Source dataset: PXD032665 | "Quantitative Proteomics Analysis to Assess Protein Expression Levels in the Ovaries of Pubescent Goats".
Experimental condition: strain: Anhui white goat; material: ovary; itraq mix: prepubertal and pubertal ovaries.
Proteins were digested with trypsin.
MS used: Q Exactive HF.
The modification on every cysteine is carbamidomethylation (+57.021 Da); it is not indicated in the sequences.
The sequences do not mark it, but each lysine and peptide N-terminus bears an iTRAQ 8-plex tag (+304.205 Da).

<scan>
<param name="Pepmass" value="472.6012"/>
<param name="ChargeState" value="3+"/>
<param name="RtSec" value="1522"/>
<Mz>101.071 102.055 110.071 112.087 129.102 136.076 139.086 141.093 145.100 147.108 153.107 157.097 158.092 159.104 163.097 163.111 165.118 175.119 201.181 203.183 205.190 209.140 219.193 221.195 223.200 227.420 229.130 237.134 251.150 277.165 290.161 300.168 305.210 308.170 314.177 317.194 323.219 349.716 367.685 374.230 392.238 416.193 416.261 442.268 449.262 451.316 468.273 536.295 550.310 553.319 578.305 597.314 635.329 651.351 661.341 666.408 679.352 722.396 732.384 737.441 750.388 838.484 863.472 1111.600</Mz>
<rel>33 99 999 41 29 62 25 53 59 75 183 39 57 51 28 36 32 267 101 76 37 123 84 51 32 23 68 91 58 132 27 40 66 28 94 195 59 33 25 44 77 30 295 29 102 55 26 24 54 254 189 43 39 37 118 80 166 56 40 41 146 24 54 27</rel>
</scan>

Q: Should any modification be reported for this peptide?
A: No reportable modification.

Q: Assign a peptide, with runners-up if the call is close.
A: SGETALHVAAR
Certainty: 99%

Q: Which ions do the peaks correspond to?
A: 102.055 -> imm E; 110.071 -> imm H; 112.087 -> imm R-NH3; 158.092 -> y1-NH3; 175.119 -> y1; 209.140 -> internal-HV-CO; 229.130 -> y2-NH3; 237.134 -> internal-HV; 251.150 -> internal-LH; 277.165 -> y5²⁺; 300.168 -> y3-NH3; 305.210 -> cleaved tag; 308.170 -> internal-HVA; 317.194 -> y3; 392.238 -> b1; 416.261 -> y4; 449.262 -> b2; 536.295 -> y5-NH3; 550.310 -> b8²⁺; 553.319 -> y5; 578.305 -> b3; 661.341 -> b4-H2O; 666.408 -> y6; 679.352 -> b4; 722.396 -> a5; 732.384 -> b5-H2O; 737.441 -> y7; 750.388 -> b5; 838.484 -> y8; 863.472 -> b6

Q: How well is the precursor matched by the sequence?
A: -1.2 ppm, based on a calculated m/z of 472.6018.